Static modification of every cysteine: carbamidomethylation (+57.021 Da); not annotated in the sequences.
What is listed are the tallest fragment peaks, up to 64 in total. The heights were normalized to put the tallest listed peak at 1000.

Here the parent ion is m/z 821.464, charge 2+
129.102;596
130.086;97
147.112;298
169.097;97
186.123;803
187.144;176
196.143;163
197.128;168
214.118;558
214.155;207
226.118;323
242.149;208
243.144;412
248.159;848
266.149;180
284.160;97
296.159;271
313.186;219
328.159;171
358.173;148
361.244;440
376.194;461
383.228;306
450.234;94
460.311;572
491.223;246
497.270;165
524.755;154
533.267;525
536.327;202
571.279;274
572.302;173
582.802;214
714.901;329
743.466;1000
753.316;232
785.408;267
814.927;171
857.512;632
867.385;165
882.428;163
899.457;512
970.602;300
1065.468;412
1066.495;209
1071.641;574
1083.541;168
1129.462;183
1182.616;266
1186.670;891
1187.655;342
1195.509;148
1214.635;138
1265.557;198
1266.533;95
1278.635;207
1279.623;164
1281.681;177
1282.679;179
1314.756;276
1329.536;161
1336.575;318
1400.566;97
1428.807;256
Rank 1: NVNKDTINPSVVITK
Estimated confidence: almost certain, 99%
Modifications: none | Formula: C71H124N20O24 | Theoretical neutral mass: 1640.9097 Da | Share of listed intensity explained: 67% | Backbone bonds with an ion: 12 of 14 | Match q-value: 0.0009 | Taxon: Mytilus edulis | Peptide ends: one end was not made by the enzyme | Order taken from the database: N1-V2, P9-S10
What each peak is: 129.102 is y1-H2O, 130.086 is y1-NH3, 147.112 is y1, 186.123 is a2, 214.118 is b2, 243.144 is internal NK, 248.159 is y2, 266.149 is internal PSV-H2O, 284.160 is internal PSV, 328.159 is b3, 358.173 is internal NKD, 361.244 is y3, 383.228 is internal PSVV, 450.234 is b8^2, 460.311 is y4, 533.267 is b10-H2O^2, 536.327 is y10^2, 571.279 is b5, 582.802 is b11-H2O^2, 714.901 is y13^2, 743.466 is y7, 785.408 is b7, 857.512 is y8, 882.428 is b8-NH3, 899.457 is b8, 970.602 is y9, 1071.641 is y10, 1083.541 is b10, 1182.616 is b11, 1186.670 is y11, 1281.681 is b12, 1282.679 is b12 13C, 1314.756 is y12, 1428.807 is y13

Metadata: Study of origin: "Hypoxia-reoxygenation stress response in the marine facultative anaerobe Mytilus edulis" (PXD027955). Organism: Mytilus edulis. The sample: material: digestive gland mitochondria; extract: phosphoprotein enrichment; treatment: hypoxia-reoxygenation (10 min anoxia, 15 min reoxygenation). Peptides were produced with trypsin as the protease. Recorded on Q Exactive.